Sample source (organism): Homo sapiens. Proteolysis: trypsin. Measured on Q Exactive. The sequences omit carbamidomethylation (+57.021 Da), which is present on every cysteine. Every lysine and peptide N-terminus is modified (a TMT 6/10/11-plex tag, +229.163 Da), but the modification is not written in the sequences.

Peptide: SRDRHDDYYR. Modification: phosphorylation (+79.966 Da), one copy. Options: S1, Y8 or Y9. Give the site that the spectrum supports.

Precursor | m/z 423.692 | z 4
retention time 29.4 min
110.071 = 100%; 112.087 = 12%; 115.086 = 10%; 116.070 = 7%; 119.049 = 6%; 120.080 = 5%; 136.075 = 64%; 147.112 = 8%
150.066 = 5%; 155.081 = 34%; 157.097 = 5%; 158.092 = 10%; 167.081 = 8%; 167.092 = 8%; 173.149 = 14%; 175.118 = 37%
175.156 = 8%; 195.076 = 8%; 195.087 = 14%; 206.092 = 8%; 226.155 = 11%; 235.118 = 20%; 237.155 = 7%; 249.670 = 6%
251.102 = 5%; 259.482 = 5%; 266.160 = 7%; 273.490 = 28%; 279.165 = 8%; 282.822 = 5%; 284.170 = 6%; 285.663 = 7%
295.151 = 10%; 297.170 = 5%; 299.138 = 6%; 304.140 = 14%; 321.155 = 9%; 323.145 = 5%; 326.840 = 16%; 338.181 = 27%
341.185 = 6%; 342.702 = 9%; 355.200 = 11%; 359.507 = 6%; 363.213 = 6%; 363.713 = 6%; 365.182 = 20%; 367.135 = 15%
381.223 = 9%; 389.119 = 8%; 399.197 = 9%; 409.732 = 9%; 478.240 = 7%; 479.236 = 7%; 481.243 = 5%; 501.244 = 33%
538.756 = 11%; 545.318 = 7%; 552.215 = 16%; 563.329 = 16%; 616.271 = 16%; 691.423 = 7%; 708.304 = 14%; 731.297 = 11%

ion(s): y3 at 501.244, y4 at 616.271 and y5 at 731.297 | fits: S1 | does not fit: Y8. There is a fit between y2 at 338.181, y3 at 501.244 and y4 at 616.271 and S1, and none between y2 at 338.181, y3 at 501.244 and y4 at 616.271 and Y9. The modification is placed on S1, which gives S[+79.9663]RDRHDDYYR.

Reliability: confident, 99%
Marked peaks: y1 +R at 175.118 | y2 +Y at 338.181 | y3 +Y at 501.244 | y4 +D at 616.271 | y5 +D at 731.297 | b5 3+ at 321.155 | y1-NH3 at 158.092 | b3-H3PO4 2+ at 285.663 | b4-H3PO4 2+ at 363.713 | prec-H3PO4 4+ at 399.197 | immonium H at 110.071 | immonium R-NH3 at 112.087 | immonium Y at 136.075